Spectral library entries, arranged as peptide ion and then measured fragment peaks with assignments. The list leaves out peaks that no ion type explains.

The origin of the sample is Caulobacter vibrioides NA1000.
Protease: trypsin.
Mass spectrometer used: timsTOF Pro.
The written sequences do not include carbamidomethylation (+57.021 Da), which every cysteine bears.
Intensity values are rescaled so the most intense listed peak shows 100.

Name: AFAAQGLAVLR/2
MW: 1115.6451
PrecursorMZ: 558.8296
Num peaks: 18
219.109 24 b(2)+
284.198 9 internal LAV
288.197 17 y(2)+
290.148 28 b(3)+
361.186 19 b(4)+
378.741 7 y(7)++
441.258 5 y(9)-NH3++
489.242 8 b(5)+
546.269 10 b(6)+
549.826 5 parent-H2O++
571.391 22 y(5)+
628.412 94 y(6)+
659.360 5 b(7)+
739.447 19 y(7)-NH3+
756.469 100 y(7)+
810.493 11 y(8)-NH3+
827.504 73 y(8)+
898.550 35 y(9)+
Match probability: 0.99

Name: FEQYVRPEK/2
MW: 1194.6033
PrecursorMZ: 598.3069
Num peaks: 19
249.120 3 a(2)+
277.116 5 b(2)+
373.207 6 y(3)+
405.177 6 b(3)+
460.731 2 b(7)++
511.294 2 y(4)-H2O+
529.305 11 y(4)+
568.236 3 b(4)+
589.786 1 parent-NH3++
628.380 11 y(5)+
791.440 22 y(6)+
823.410 6 b(6)+
901.479 15 y(7)-H2O+
902.477 16 y(7)-NH3+
919.500 32 y(7)+
1030.534 7 y(8)-H2O+
1048.540 15 y(8)+
1049.507 4 b(8)+
1195.611 100 parent+
Match probability: 0.99

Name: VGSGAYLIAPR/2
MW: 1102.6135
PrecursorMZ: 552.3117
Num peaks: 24
255.144 3 y(2)-NH3+
272.168 5 y(2)+
273.118 9 internal GSGA
277.152 3 internal YL
326.179 13 y(3)-NH3+
343.204 15 y(3)+
354.170 6 b(5)-H2O+
372.185 11 b(5)+
456.289 62 y(4)+
465.761 3 y(9)-NH3++
493.774 12 y(10)-H2O++
535.247 6 b(6)+
543.312 7 parent-H2O++
543.806 9 parent-NH3++
569.376 86 y(5)+
620.337 4 a(7)+
648.332 4 b(7)+
732.444 100 y(6)+
803.476 29 y(7)+
860.495 46 y(8)+
929.529 3 y(9)-H2O+
947.528 17 y(9)+
986.539 4 y(10)-H2O+
1004.552 57 y(10)+
Match probability: 0.99

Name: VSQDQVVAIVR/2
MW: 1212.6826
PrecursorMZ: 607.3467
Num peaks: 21
216.097 9 internal SQ
274.184 16 y(2)+
297.153 17 b(3)-H2O+
315.165 10 b(3)+
327.201 8 internal QVV
331.123 7 internal SQD
387.269 28 y(3)+
430.196 19 b(4)+
458.308 68 y(4)+
514.296 30 y(9)++
557.375 100 y(5)+
558.252 38 b(5)+
640.300 9 b(6)-NH3+
656.444 49 y(6)+
657.318 22 b(6)+
784.504 41 y(7)+
899.530 75 y(8)+
1009.573 66 y(9)-H2O+
1027.590 18 y(9)+
1114.619 43 y(10)+
1213.693 33 parent+
Match probability: 0.99

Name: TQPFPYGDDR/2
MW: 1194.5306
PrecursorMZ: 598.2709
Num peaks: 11
230.112 1 b(2)+
290.143 4 y(2)+
435.192 7 y(7)++
462.192 3 y(4)+
505.246 1 internal PFPY
539.243 2 y(9)-NH3++
625.248 3 y(5)+
704.294 4 y(6)-H2O+
722.308 26 y(6)+
869.378 7 y(7)+
966.429 100 y(8)+
Match probability: 0.99